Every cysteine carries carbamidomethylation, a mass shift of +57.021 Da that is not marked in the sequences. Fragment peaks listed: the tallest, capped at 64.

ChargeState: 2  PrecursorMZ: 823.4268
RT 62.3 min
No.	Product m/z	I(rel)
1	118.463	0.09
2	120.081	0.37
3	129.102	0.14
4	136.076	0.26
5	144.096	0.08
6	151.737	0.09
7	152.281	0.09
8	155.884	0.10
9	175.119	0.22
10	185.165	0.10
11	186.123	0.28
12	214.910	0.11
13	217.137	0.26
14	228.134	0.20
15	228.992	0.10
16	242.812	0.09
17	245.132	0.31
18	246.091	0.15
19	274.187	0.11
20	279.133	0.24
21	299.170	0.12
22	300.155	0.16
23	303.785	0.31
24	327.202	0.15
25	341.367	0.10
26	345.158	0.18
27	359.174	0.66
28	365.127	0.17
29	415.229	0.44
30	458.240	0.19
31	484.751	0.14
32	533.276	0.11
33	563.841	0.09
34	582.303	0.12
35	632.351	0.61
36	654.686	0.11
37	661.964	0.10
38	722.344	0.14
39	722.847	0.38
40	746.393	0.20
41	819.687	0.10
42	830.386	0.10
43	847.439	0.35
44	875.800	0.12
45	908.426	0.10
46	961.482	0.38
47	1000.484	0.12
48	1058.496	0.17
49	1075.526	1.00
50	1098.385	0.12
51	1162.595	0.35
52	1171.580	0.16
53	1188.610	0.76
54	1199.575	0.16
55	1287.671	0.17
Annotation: 175.119 y1 +R; 274.187 y2 +V; 632.351 y5 +PNF; 746.393 y6 +N; 847.439 y7 +T; 961.482 y8 +N; 1075.526 y9 +N; 1188.610 y10 +L; 1287.671 y11 +V; 245.132 b2 +LM; 359.174 b3 +N; 458.240 b4 +V; 1058.496 y9-NH3; 1171.580 y10-NH3; 217.137 a2; 228.134 LN internal; 246.091 MN internal; 327.202 NVL internal; 345.158 MNV internal; 120.081 imm F
Peptide candidates:
1) LMNVLNNTNPNFVR: very high, 99%
Mods: none; Calculated monoisotopic mass: 1644.8406 Da; Explained intensity: 55%; Bonds covered: 10 of 13; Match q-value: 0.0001; Stretches of unproven order: L1-M2, P10-F12

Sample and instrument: The sample comes from Actinia fragacea. Sample conditions: material: nematocysts; extract: SDT buffer protein extract, trypsin digest. Digestion enzyme: trypsin. The data come from Q Exactive HF.